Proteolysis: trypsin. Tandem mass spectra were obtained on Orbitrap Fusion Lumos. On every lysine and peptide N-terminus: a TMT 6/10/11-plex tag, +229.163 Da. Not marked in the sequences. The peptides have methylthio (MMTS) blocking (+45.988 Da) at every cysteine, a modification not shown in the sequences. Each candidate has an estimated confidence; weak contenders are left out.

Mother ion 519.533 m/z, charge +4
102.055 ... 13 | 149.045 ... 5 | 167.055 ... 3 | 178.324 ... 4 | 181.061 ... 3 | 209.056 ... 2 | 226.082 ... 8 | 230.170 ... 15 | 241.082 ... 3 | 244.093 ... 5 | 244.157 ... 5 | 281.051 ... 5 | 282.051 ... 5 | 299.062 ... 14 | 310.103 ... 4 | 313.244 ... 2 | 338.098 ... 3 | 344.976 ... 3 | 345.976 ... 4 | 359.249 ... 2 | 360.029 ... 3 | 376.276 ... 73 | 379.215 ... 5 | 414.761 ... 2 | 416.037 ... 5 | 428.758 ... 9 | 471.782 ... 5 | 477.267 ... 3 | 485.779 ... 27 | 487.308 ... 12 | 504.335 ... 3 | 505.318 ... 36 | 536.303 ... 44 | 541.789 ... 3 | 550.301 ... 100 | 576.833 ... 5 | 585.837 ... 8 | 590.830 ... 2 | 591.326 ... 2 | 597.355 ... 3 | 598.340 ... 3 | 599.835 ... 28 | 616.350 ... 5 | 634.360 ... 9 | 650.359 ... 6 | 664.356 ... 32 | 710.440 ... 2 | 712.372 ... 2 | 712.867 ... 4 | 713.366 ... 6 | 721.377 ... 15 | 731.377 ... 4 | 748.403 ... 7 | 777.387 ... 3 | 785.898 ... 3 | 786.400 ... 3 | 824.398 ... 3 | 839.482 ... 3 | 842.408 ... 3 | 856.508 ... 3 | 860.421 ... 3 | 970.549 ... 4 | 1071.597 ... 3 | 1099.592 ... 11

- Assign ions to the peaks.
  376.28 y1 +K, 505.32 y2 +Q(+0.98), 634.36 y3 +E, 748.40 y4 +N, 856.51 b5, 428.76 b5^2, 970.55 b6 +N, 485.78 b6^2, 1099.59 b7 +E, 550.30 b7^2, 599.84 b8^2 +V, 664.36 b9^2 +E, 721.38 b10^2 +N, 785.90 b11^2 +E, 359.25 y1-17, 487.31 y2-18, 616.35 y3-18, 860.42 y5-17, 597.36 b3-17, 710.44 b4-17, 839.48 b5-17, 477.27 b6-17^2, 541.79 b7-17^2, 590.83 b8-18^2, 591.33 b8-17^2, 712.37 b10-18^2, 712.87 b10-17^2, 777.39 b11-17^2, 1071.60 a7, 226.08 EN-18 internal, 244.09 EN internal, 102.06 immonium E, 230.17 intact tag, 713.37 b10-17^2 iso1, 786.40 b11^2 iso1

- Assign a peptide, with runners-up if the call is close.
  #1 VRELENEVENEQ(+0.98)K, 0.99